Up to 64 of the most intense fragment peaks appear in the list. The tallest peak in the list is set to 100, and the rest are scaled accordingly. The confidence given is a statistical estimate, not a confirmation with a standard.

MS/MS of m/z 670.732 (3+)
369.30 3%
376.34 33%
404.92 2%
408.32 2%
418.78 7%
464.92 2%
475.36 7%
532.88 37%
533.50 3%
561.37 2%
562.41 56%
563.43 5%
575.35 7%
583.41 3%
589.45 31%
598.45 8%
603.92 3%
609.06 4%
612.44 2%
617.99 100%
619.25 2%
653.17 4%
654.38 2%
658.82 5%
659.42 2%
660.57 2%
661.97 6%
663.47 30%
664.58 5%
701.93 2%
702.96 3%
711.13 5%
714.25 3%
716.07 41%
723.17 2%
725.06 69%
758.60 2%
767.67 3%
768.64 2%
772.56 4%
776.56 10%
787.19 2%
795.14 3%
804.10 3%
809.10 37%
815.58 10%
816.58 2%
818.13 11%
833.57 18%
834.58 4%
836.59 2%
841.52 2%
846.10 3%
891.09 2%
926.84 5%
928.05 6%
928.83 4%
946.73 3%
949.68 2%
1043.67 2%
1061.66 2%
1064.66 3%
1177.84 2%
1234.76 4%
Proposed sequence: (tmt)-LHEQVLDLGLTWK(tmt)
Confidence in the match: near certain
Theoretical neutral mass: 2009.1715 Da
Bond coverage: 9 of 12
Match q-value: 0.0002
Fragment assignments: 369.30 b(4)^2; 376.34 y(1); 418.78 b(5)^2; 475.36 b(6)^2; 532.88 b(7)^2; 562.41 y(2); 563.43 y(2) isotope; 589.45 b(8)^2; 617.99 b(9)^2; 663.47 y(3); 664.58 y(3) isotope; 716.07 b(11)-H2O^2; 725.06 b(11)^2; 758.60 y(4)-H2O; 776.56 y(4); 809.10 b(12)-H2O^2; 815.58 y(5)-H2O; 818.13 b(12)^2; 833.57 y(5); 836.59 b(5); 946.73 y(6); 949.68 b(6); 1043.67 y(7)-H2O; 1061.66 y(7); 1064.66 b(7); 1177.84 b(8); 1234.76 b(9)

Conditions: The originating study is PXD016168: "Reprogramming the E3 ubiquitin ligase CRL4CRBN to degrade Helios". Sample species: Homo sapiens. Protease: trypsin. The instrument in this experiment was Orbitrap Fusion Lumos; ions were fragmented by CID. The fragment scans are low resolution (about ±0.5 m/z).